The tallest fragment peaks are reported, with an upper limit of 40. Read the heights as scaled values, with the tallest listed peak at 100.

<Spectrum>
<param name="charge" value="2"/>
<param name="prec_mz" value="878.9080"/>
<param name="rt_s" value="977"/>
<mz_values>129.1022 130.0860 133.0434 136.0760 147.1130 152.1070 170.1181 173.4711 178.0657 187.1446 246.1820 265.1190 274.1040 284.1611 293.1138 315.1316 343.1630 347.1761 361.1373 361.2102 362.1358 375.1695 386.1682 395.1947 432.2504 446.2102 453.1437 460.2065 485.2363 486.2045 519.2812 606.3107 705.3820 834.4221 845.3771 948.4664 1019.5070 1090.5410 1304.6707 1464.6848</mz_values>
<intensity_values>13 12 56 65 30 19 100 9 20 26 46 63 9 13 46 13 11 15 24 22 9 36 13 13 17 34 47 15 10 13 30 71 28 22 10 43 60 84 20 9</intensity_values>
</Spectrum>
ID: YEC(+57.02)K(+86.04)AANEVSSADVK
Assignment confidence: 0.90
Alternatives: nothing close
Calculated mass: 1755.7985 Da
Precursor error: +1.7 ppm
Bonds covered: 13 of 14
Protein: Limbic system-associated membrane protein (Lsamp, Q8BLK3)
Organism: Mus musculus
Measured neutral mass: 1755.801 Da
Residues the ladder does not order: Y1-E2
What each peak is:
147.1130 y1
246.1820 y2
361.2102 y3
432.2504 y4
519.2812 y5
606.3107 y6
705.3820 y7
834.4221 y8
948.4664 y9
1019.5070 y10
1090.5410 y11
1304.6707 y12
293.1138 b2
453.1437 b3
129.1022 y1-18
130.0860 y1-17
265.1190 a2
274.1040 SAD internal
315.1316 ANE internal
343.1630 NEV internal
347.1761 C(+57.02)K(+86.04)-28 internal
361.1373 SSAD internal
375.1695 C(+57.02)K(+86.04) internal
386.1682 AANE internal
446.2102 C(+57.02)K(+86.04)A internal
133.0434 imm C(cam)
136.0760 imm Y

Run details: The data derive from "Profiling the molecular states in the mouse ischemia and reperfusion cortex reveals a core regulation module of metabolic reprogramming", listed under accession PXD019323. Species: Mus musculus. Proteolysis was carried out with trypsin. The mass spectrometer used was Q Exactive Plus, with HCD as the fragmentation method.